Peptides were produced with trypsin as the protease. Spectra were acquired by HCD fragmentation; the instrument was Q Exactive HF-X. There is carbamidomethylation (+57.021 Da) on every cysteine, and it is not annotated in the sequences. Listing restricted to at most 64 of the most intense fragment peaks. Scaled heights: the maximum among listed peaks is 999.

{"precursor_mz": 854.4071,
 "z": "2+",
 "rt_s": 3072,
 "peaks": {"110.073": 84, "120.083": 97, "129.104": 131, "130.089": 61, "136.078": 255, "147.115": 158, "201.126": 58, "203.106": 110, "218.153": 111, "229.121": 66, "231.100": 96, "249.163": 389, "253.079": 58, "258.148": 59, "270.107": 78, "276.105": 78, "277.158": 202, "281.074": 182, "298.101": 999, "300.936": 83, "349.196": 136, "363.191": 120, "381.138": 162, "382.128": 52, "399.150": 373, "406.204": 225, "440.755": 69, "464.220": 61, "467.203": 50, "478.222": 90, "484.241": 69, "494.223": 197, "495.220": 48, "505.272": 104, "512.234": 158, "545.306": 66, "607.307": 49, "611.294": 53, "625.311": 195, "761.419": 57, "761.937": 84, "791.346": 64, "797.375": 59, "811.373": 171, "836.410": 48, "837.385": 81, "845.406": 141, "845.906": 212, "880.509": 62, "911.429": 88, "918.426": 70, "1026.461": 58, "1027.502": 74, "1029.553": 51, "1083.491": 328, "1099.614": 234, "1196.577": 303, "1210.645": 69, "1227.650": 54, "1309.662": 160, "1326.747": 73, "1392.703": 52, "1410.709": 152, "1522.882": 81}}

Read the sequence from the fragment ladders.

The precursor is at m/z 854.4071, its charge is 2+, and its neutral mass is 1706.800 Da.

y ladder as read from the C-terminus, with water plus a proton (19.018) as the base:
y1 147.115: +128.097 = K
y2 218.153: +71.038 = A
y3 349.196: +131.043 = M
y4 464.220: +115.024 = D
y5 611.294: +147.074 = F
y(n) 1026.461: +415.167 = a stretch of undetermined residues
y(n) 1083.491: +57.030 = G
y(n) 1196.577: +113.086 = L/I
y(n) 1309.662: +113.085 = L/I
y(n) 1410.709: +101.047 = T
Remaining mass between the last y ion and MH+: 297.10 = perhaps C(+57.02) + H (order unknown)

Take a proton (1.007) as the start and read the b series from the N-terminus:
b2 298.101: +297.094 = perhaps C(+57.02) + H (order unknown)
b3 399.150: +101.049 = T
b4 512.234: +113.084 = L/I
b(n) 797.375: +285.141 = perhaps E + R, or V + W (order unknown)

Given the precursor mass, the b ion at 797.375 and the y ion at 1026.461 break bonds that are 115.02 apart: D
Given the precursor mass, the b ion at 797.375 and the y ion at 611.294 break bonds that are 300.15 apart: a stretch of undetermined residues

Partial sequence: <297.094>TLLGD<300.15>FDMAK. Leu and Ile weigh the same, so both are written L.

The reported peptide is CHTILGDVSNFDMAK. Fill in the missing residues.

297.094 Da is C[Carbamidomethyl]H, whose residues add up to 297.090.
300.15 Da is VSN, whose residues add up to 300.143.
Its calculated mass is 1706.776 Da, and the precursor gives 1706.800.

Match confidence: 99%
Interpreted peaks: 110.073 [imm. H], 120.083 [imm. F], 129.104 [y1-H2O], 130.089 [y1-NH3], 147.115 [y1], 201.126 [y2-NH3], 218.153 [y2], 270.107 [a2], 298.101 [b2], 349.196 [y3], 381.138 [b3-H2O], 399.150 [b3], 464.220 [y4], 484.241 [a4], 494.223 [b4-H2O], 512.234 [b4], 607.307 [b5-H2O], 611.294 [y5], 797.375 [b7], 845.406 [parent-H2O^2], 845.906 [parent-H2O^2 iso1], 1026.461 [y9], 1083.491 [y10], 1196.577 [y11], 1309.662 [y12], 1392.703 [y13-H2O], 1410.709 [y13]
Further peaks fit a co-eluting peptide: YIEVVGTYNPVVQPAAVKVEEEK (3+), giving 277.158 [b2], 406.204 [b3], 505.272 [b4], 761.419 [y6], 1099.614 [y10], 1326.747 [y12]